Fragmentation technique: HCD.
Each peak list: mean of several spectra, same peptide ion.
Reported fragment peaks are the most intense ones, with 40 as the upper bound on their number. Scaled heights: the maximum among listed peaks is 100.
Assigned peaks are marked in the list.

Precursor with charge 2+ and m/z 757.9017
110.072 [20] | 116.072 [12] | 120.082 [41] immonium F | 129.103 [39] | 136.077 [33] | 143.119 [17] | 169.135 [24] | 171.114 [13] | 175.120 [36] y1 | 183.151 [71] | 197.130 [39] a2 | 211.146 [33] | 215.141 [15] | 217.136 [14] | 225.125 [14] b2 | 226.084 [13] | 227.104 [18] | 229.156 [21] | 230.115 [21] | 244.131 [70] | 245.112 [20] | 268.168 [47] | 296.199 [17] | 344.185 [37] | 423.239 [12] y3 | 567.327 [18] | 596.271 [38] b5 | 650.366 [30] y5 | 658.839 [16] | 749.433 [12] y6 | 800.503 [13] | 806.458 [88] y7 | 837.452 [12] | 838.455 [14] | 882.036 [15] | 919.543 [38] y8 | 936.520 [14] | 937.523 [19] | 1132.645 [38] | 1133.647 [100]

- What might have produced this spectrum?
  {"Q[Gln->pyro-Glu]LENQLGVNLFTR": "firm"}